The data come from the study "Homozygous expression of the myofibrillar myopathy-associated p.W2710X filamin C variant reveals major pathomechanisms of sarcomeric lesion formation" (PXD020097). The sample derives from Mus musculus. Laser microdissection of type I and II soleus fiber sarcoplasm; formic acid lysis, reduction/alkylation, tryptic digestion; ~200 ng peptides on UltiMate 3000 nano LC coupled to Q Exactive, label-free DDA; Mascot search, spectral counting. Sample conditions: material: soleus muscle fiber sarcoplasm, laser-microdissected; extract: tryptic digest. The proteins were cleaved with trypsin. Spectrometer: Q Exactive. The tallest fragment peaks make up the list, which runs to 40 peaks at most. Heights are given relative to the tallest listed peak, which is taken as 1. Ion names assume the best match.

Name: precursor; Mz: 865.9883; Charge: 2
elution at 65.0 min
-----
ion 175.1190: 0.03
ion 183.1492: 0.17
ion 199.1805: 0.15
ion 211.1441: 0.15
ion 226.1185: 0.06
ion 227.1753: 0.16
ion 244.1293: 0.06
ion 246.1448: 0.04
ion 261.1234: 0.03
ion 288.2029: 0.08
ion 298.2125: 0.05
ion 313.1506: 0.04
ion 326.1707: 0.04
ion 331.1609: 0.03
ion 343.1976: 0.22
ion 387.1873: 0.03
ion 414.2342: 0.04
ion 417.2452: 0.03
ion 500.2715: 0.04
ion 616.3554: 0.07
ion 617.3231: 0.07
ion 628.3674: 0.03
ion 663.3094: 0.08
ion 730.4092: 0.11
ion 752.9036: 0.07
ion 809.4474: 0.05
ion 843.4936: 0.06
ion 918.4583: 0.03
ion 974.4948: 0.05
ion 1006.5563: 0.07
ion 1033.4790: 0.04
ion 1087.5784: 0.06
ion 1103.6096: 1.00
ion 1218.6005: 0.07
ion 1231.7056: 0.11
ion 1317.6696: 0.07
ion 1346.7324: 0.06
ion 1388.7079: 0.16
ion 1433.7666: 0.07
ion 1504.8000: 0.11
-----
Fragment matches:
| m/z | ion |
|---|---|
| 175.1190 | y1 |
| 199.1805 | a2 |
| 227.1753 | b2 |
| 244.1293 | int DK |
| 261.1234 | int PY |
| 288.2029 | y2 |
| 298.2125 | b3 |
| 313.1506 | int SDK-H2O |
| 331.1609 | int SDK |
| 387.1873 | int LASD |
| 417.2452 | y3 |
| 500.2715 | b5 |
| 616.3554 | y10^2 |
| 617.3231 | y5 |
| 628.3674 | b6 |
| 730.4092 | y6 |
| 752.9036 | y13^2 |
| 809.4474 | y14^2 |
| 843.4936 | y7 |
| 1006.5563 | y8 |
| 1103.6096 | y9 |
| 1231.7056 | y10 |
| 1346.7324 | y11 |
| 1433.7666 | y12 |
| 1504.8000 | y13 |
Sequences that fit:
* ILASDKPYILAEELR: near certain
Formula: C79H131N19O24
Calculated monoisotopic mass: 1729.9614 Da
Precursor error: +0.4 ppm
Cleavages seen: 13 of 14
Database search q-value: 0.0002
Source protein: Alpha-actinin-2 (Actn2, Q9JI91)
Residues: 837-851
Organism: Mus musculus
Precursor neutral mass: 1729.962 Da
Stretches of unproven order: A11-E12